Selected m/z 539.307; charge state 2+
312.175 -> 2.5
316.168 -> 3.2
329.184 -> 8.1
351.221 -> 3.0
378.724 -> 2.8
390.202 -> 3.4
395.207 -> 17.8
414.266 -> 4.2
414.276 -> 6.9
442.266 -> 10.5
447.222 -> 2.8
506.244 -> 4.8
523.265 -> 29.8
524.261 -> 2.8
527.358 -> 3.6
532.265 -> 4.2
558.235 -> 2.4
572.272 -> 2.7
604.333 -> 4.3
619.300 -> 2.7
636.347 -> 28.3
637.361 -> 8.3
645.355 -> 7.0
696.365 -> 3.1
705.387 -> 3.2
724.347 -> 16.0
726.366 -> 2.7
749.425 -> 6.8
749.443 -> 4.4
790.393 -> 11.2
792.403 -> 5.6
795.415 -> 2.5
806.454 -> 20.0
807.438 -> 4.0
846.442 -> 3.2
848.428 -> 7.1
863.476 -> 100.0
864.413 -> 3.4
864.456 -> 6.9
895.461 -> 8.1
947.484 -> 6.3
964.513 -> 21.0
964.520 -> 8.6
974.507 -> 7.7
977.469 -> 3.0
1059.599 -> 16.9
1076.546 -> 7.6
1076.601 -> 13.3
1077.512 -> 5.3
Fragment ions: 329.184 (b(4)) | 395.207 (y(3)) | 442.266 (b(5)) | 506.244 (y(4)-NH3) | 523.265 (y(4)) | 636.347 (y(5)) | 749.425 (y(6)) | 806.454 (y(7)) | 846.442 (y(8)-NH3) | 863.476 (y(8)) | 947.484 (y(9)-NH3) | 964.520 (y(9))
Peptide candidates:
- LTGGLLQGYR - firm, 99%
Modifications: none
Chemical formula: C48H80N14O14
Share of listed intensity explained: 53%
Residues whose order the peaks leave open: G8-R10
Probable co-eluting peptide: HLVMDAGVGETLEGGK (3+, m/z 538.27): 390.202 (y(4)) | 604.333 (y(6)) | 724.347 (b(7)) | 790.393 (y(8))

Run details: Protein digestion was performed with trypsin. Instrument | timsTOF HT.